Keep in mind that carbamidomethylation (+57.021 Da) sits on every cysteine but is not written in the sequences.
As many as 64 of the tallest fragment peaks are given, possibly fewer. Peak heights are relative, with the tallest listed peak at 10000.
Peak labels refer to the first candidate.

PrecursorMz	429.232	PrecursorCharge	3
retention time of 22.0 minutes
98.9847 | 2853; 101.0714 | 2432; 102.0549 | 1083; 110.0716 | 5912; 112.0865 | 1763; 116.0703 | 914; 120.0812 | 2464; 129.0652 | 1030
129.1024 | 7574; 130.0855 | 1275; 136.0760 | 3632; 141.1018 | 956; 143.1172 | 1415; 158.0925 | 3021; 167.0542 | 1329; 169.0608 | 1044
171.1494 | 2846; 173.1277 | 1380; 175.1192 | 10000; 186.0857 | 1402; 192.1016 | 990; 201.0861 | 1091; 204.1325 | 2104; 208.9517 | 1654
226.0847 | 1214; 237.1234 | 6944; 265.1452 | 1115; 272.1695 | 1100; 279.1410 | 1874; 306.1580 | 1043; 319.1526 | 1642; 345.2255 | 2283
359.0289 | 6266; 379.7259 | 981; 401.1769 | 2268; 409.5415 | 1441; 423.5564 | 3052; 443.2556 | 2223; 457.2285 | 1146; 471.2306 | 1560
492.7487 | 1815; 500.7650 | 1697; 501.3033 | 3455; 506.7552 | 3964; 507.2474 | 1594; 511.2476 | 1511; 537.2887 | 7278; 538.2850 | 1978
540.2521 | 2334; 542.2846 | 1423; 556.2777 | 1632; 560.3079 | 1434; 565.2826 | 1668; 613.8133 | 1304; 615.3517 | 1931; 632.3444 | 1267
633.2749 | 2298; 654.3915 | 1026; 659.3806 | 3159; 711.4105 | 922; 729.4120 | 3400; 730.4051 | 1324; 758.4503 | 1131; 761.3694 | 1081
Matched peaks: 102.0549 = E immonium | 112.0865 = R-NH3 immonium | 158.0925 = y1-NH3 | 175.1192 = y1 | 279.1410 = b4^2 | 319.1526 = b5-NH3^2 | 345.2255 = y3 | 401.1769 = b3 | 423.5564 = p-NH3^3 | 443.2556 = y8^2 | 471.2306 = b8^2 | 500.7650 = y9^2 | 501.3033 = y5 | 506.7552 = b9^2 | 540.2521 = b4-NH3 | 556.2777 = b10^2 | 565.2826 = y10^2 | 632.3444 = y6 | 729.4120 = y7
Likeliest peptide: REDRPMGVAVR (99%)
Formula: C52H92N20O16S | Share of listed intensity explained: 34% | Backbone bonds with an ion: 9 of 10 | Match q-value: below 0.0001 | Source protein: Geranylgeranyl reductase family protein (OGH68_21175, A0ABY6I9P1) | Protein positions: 184-194 | Measured neutral mass: 1284.674 Da | Order not fixed by the main ion series: G7-V8

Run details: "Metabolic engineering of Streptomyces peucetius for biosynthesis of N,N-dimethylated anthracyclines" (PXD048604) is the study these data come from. Biological source: Streptomyces peucetius subsp. caesius. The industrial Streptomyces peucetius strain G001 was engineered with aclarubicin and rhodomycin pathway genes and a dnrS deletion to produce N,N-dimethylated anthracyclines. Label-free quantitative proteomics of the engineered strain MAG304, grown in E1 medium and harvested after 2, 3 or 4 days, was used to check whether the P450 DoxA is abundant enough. The proteins were cleaved with trypsin. How were the spectra acquired? On Q Exactive HF, using HCD.